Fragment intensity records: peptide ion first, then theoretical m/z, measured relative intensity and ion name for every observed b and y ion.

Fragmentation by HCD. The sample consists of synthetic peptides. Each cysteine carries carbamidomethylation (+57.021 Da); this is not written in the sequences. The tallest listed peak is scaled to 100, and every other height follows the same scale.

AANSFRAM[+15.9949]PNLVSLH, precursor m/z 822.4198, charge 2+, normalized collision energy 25
156.077 100 y1
257.124 1 b3
269.161 20 y2
356.193 43 y3
455.261 10 y4
538.751 9 b10++
568.345 3 y5
595.293 18 b11++
644.827 7 b12++
647.326 6 b6
688.343 10 b13++
694.361 1 y12++
718.363 2 b7
744.885 3 b14++
751.383 3 y13++
779.441 14 y7
865.398 20 b8
997.514 2 y9
1076.494 4 b10
1189.578 8 b11
1288.647 23 b12
1375.679 12 b13
1488.763 37 b14

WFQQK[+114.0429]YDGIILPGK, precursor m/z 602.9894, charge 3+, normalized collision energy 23
147.113 3 y1
204.134 5 y2
264.181 3 y5++
301.187 100 y3
320.723 3 y6++
334.155 22 b2
414.271 38 y4
416.709 9 b5++
462.214 13 b3
488.279 6 y9++
498.240 11 b6++
527.355 81 y5
555.754 37 b7++
584.265 8 b8++
590.272 18 b4
609.348 13 y10++
640.439 12 y6
640.807 25 b9++
673.377 11 y11++
697.349 14 b10++
697.461 66 y7
737.407 33 y12++
753.891 12 b11++
802.417 5 b12++
810.941 28 y13++
812.488 61 y8
832.410 16 b5
975.551 19 y9
995.473 6 b6
1110.500 5 b7
1167.522 5 b8
1280.606 4 b9

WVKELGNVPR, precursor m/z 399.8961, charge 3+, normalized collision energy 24
136.589 5 y2++
175.119 12 y1
186.124 4 y3++
243.145 2 y4++
271.656 2 y5++
272.172 100 y2
286.155 5 b2
371.240 29 y3
392.719 3 y7++
414.224 2 b7++
456.767 52 y8++
485.283 28 y4
506.301 50 y9++
542.305 39 y5
543.293 12 b4
655.389 15 y6
656.377 6 b5
713.398 6 b6
784.431 29 y7
827.441 9 b7

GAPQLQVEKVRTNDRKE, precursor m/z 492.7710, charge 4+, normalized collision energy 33
129.066 25 b2
226.119 41 b3
432.257 6 y3
458.588 3 y11+++
467.261 16 b5
501.274 3 y12+++
509.275 16 y8++
538.969 28 y13+++
573.323 31 y9++
581.655 19 y14+++
614.006 100 y15+++
637.844 28 y10++
687.378 22 y11++
751.408 19 y12++
807.950 38 y13++
871.979 12 y14++

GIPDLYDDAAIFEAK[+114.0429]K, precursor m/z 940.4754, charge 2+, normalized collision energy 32
147.113 12 y1
171.113 6 b2
383.193 17 b4
389.251 53 y2
460.288 55 y3
589.330 38 y4
736.399 100 y5
749.383 7 y12++
849.483 43 y6
855.423 50 y14++
920.520 55 y7
991.557 49 y8
1106.584 43 y9
1221.611 73 y10
1384.674 57 y11
1497.758 17 y12
1612.785 12 y13
1709.838 10 y14

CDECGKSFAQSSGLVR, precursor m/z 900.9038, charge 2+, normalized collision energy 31
175.119 18 y1
276.065 18 b2
405.107 25 b3
565.138 13 b4
618.357 16 y6
618.838 5 y12++
622.160 5 b5
698.854 31 y13++
746.416 16 y7
750.255 13 b6
763.375 44 y14++
817.453 36 y8
820.888 5 y15++
837.287 16 b7
964.521 33 y9
1051.553 100 y10
1179.648 7 y11
1236.670 25 y12
1396.700 7 y13

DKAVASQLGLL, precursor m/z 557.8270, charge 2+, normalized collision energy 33
132.102 76 y1
244.129 16 b2
245.186 50 y2
286.656 1 b6++
302.207 7 y3
315.166 20 b3
350.685 9 b7++
407.227 12 b8++
414.235 38 b4
415.292 10 y4
435.738 7 b9++
485.272 33 b5
543.350 4 y5
572.304 12 b6
630.382 2 y6
700.362 80 b7
813.446 18 b8
870.468 100 b9
983.552 17 b10

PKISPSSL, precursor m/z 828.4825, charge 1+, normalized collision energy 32
219.134 6 y2
226.155 48 b2
306.166 9 y3
339.239 38 b3
403.219 100 y4
426.271 83 b4
490.251 81 y5
523.324 5 b5
603.335 7 y6
610.356 8 b6
697.388 19 b7
731.430 15 y7

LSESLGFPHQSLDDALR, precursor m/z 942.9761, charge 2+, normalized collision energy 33
175.119 12 y1
201.123 10 b2
288.203 2 y2
330.166 4 b3
359.240 24 y3
417.198 8 b4
474.267 19 y4
527.767 14 y9++
530.282 1 b5
576.294 27 y10++
587.304 3 b6
589.294 6 y5
649.828 4 y11++
678.339 10 y12++
702.378 4 y6
734.372 2 b7
734.881 5 y13++
778.397 7 y14++
789.410 19 y7
842.918 3 y15++
886.434 5 y16++
917.469 15 y8
968.484 4 b9
1054.528 12 y9
1096.542 3 b10
1151.580 100 y10
1298.649 8 y11
1355.670 21 y12
1411.685 1 b13
1468.754 4 y13
1526.712 2 b14
1555.786 2 y14